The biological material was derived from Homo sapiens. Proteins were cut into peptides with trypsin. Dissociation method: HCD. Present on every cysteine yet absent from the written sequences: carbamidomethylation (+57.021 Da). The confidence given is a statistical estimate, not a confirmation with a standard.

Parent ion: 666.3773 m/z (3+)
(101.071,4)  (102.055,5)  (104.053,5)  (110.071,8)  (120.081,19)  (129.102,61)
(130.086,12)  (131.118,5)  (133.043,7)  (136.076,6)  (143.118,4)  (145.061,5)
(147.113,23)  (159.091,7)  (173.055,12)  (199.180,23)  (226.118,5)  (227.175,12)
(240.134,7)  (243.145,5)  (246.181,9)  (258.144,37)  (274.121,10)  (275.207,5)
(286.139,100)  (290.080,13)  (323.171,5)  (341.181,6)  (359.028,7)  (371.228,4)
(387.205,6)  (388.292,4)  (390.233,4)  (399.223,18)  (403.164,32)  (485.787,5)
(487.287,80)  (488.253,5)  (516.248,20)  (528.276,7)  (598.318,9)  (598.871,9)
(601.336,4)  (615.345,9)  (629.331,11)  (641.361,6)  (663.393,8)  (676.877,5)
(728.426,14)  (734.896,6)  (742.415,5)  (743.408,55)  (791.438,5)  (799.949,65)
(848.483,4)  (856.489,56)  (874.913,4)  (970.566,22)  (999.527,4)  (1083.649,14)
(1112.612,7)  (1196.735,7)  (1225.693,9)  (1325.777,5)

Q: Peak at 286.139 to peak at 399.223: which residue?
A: The spacing comes out at 113.084. That corresponds to leucine or isoleucine (L/I), residue mass 113.084.

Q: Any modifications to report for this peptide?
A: Modifications to report: none.

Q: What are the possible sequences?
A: DGIILCELINKLQPGSVK
Probability: 99%

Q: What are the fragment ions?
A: {"imm. Q": 101.07, "imm. E": 102.06, "y1-H2O": 129.10, "y1-NH3": 130.09, "imm. C(cam)": 133.04, "a2": 145.06, "y1": 147.11, "b2": 173.06, "int(II-CO)": 199.18, "int(QP)": 226.12, "int(II)": 227.18, "int(NK)": 243.15, "y2": 246.18, "a3": 258.14, "int(LC)": 274.12, "b3": 286.14, "int(CE)": 290.08, "int(PGSV)": 341.18, "a4": 371.23, "int(ILC)": 387.21, "y4": 390.23, "b4": 399.22, "int(LCE)": 403.16, "y9++": 485.79, "y5": 487.29, "int(ILCE)": 516.25, "y6-NH3": 598.32, "y11++": 598.87, "y6": 615.35, "y12++": 663.39, "y7": 728.43, "y13-NH3++": 734.90, "y13++": 743.41, "y14-NH3++": 791.44, "y14++": 799.95, "y15++": 856.49, "y9": 970.57, "y10": 1083.65, "y11": 1196.74, "y12": 1325.78}

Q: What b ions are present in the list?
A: b2, b3 and b4.

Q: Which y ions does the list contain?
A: y1, y2, y4, y5, y6, y7, y9, y10, y11, y12, y13, y14 and y15.